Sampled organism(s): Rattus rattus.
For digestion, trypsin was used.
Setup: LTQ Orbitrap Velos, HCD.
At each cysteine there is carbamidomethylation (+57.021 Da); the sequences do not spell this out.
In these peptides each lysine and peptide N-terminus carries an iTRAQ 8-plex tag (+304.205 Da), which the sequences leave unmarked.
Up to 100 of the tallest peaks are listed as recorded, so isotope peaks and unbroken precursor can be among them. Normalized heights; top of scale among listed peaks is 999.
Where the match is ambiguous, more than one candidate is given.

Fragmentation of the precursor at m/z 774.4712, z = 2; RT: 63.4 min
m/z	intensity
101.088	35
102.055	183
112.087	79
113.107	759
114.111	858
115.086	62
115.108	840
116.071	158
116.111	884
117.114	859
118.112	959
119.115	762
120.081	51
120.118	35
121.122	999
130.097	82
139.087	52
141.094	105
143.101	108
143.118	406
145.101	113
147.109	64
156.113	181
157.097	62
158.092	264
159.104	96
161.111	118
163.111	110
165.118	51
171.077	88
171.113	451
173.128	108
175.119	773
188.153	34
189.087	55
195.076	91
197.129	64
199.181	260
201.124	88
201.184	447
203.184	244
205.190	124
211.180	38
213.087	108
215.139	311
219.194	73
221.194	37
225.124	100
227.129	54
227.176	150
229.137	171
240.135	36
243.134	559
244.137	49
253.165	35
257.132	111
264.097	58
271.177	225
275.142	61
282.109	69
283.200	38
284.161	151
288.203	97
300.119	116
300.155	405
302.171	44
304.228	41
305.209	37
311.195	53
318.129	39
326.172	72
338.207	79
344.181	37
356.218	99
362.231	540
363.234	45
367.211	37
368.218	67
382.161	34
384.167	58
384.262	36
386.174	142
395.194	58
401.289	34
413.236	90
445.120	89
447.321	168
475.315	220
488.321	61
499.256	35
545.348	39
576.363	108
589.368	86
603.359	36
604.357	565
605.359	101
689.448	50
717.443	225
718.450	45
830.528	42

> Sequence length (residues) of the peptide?
Length: 11 residues.

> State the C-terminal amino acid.
Arginine [R].

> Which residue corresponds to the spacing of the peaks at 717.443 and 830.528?
That is a gap of 113.085, so it matches leucine or isoleucine (L/I) (residue mass 113.084).

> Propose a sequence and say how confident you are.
{"GLELLETSLLR": "very strong, 99%"}

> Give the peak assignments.
y1 (175.119); y2 (288.203); y3 (401.289); y4 (488.321); y5 (589.368); b1 (362.231); b2 (475.315); b3 (604.357); b4 (717.443); b5 (830.528); y1-NH3 (158.092); y2-NH3 (271.177); y3-NH3 (384.262); a2 (447.321); a3 (576.363); a4 (689.448); int TSL-H2O (284.161); int ETS-H2O (300.119); int TSL (302.171); int ETS (318.129); int LET-H2O (326.172); int LEL-H2O (338.207); int LET (344.181); int LEL (356.218); Imm-E (102.055); Imm-R-NH3 (112.087); cleaved tag (305.209); tag reporter (113.107); tag reporter (114.111); tag reporter (115.108); tag reporter (116.111); tag reporter (117.114); tag reporter (118.112); tag reporter (119.115); tag reporter (120.118); tag reporter (121.122); b1 isotope (363.234); b3 isotope (605.359); b4 isotope (718.450)

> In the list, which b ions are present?
b1, b2, b3, b4 and b5.

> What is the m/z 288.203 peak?
At m/z 288.203: y2, corresponding to the last 2 residues (LR), charge 1+.